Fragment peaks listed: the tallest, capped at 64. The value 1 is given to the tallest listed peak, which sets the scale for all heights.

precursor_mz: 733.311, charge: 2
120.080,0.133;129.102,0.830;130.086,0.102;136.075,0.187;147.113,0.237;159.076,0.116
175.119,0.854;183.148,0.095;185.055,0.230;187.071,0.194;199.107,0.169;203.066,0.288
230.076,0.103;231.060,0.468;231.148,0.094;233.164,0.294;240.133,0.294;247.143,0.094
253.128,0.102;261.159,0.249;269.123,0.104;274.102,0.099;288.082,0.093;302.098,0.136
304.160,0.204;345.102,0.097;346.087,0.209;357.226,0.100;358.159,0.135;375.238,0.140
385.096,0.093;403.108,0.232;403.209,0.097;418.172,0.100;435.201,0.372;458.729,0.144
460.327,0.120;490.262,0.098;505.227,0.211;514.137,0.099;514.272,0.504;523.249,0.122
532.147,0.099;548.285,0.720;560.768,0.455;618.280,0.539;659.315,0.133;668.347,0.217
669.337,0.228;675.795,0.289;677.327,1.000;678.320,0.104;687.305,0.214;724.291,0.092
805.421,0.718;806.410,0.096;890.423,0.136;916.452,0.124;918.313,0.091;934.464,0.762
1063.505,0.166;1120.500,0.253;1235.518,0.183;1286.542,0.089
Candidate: DDDGEEKELMER (confidence 99%)
Modifications: none; Elemental formula: C57H92N16O27S; Monoisotopic mass: 1464.6039 Da; Protein match: ATP-binding cassette sub-family F member 1 (ABCF1, Q8NE71); Position in protein: 89-100; Taxon: Homo sapiens; Order taken from the database: none
Marked peaks:
  175.119 y1
  304.160 y2
  435.201 y3
  548.285 y4
  677.327 y5
  805.421 y6
  934.464 y7
  1063.505 y8
  560.768 y9(2+)
  618.280 y10(2+)
  675.795 y11(2+)
  231.060 b2
  346.087 b3
  403.108 b4
  532.147 b5
  418.172 y3-NH3
  659.315 y5-H2O
  916.452 y7-H2O
  458.729 y7-H2O(2+)
  523.249 y8-H2O(2+)
  385.096 b4-H2O
  514.137 b5-H2O
  203.066 a2
  159.076 GE-CO internal
  187.071 GE internal
  288.082 DDG internal
  302.098 DGE internal

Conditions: Origin (species): Homo sapiens. Fragment ions were generated by HCD.